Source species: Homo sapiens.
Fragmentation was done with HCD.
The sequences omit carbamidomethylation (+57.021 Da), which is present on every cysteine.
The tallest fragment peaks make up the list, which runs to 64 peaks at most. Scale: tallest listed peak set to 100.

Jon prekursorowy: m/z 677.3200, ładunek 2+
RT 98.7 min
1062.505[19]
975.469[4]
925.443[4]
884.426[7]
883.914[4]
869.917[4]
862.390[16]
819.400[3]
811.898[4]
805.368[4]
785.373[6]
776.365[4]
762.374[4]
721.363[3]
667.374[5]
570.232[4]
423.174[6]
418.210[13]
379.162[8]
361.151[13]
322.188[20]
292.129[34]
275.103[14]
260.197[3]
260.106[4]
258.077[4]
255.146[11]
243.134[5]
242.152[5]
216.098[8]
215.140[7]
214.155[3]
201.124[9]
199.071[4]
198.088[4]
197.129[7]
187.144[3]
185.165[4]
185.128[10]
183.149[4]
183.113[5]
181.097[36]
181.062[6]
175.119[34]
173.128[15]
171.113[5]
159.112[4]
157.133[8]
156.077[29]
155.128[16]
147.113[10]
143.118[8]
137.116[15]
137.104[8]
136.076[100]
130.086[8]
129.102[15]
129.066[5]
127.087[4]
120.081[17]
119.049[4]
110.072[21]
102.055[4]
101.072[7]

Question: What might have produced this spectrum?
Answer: YQSLGQCVYVH (99%)

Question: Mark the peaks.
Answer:
y1+: 156.077
y2+: 255.146
y3+: 418.210
y6+: 805.368
y7+: 862.390
y8+: 975.469
y9+: 1062.505
b2+: 292.129
b3+: 379.162
b2-NH3+: 275.103
b3-H2O+: 361.151
LG-CO internal: 143.118
LG internal: 171.113
SL-CO internal: 173.128
SL-H2O internal: 183.113
QS-H2O internal: 198.088
SL internal: 201.124
QS internal: 216.098
CV internal: 260.106
imm. Q: 101.072
imm. H: 110.072
imm. Y: 136.076

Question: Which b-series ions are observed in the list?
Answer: b2 and b3.

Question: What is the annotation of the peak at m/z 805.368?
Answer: Assignment for m/z 805.368: y6+, i.e. the last 6 residues (QCVYVH), charge 1+.